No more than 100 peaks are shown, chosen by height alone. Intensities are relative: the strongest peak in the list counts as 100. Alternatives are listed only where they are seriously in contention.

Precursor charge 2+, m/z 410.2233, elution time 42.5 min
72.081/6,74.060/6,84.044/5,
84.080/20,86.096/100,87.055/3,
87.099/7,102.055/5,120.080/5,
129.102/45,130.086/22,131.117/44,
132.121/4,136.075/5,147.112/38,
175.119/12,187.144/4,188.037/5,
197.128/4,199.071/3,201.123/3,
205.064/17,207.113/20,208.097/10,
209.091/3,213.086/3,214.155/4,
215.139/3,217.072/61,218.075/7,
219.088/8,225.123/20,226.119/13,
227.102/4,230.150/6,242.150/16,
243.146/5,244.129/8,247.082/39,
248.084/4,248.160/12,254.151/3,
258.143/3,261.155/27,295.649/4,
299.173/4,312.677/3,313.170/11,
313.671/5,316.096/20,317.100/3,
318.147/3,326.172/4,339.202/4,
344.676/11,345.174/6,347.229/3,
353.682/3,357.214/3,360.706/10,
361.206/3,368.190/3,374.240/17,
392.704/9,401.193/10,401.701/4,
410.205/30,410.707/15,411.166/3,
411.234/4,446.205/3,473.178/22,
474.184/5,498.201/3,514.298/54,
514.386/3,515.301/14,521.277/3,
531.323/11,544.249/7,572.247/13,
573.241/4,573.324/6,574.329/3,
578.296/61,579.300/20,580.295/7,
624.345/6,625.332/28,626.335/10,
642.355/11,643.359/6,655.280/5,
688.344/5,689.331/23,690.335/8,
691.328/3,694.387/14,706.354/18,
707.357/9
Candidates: {"LQGM(+15.99)LNK": "99%"}
PTMs: oxidation on M4; Precursor error: +0.0 ppm; Intensity explained: 48%; Bond coverage: 6 of 6; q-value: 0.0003
Matched peaks: 84.044 (imm. Q-NH3); 84.080 (imm. K-NH3); 86.096 (imm. L/I); 87.055 (imm. N); 87.099 (imm. L/I M+1); 129.102 (y_1-H2O); 130.086 (y_1-NH3); 147.112 (y_1); 214.155 (a_2); 225.123 (b_2-NH3); 242.150 (b_2); 243.146 (y_2-H2O); 244.129 (y_2-NH3); 261.155 (y_2); 299.173 (b_3); 318.147 (internal GM(+15.99)L); 353.682 (y_6 2+); 357.214 (y_3-NH3); 374.240 (y_3); 446.205 (b_4); 514.298 (y_5-CH4SO); 515.301 (y_5-CH4SO M+1); 521.277 (y_4); 578.296 (y_5); 579.300 (y_5 M+1); 642.355 (y_6-CH4SO); 643.359 (y_6-CH4SO M+1); 689.331 (y_6-NH3); 690.335 (y_6-NH3 M+1); 706.354 (y_6); 707.357 (y_6 M+1)

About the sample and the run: Sample conditions: organism: Saccharomyces cerevisiae. Enzyme used for proteolysis: trypsin. Fragmentation type: HCD.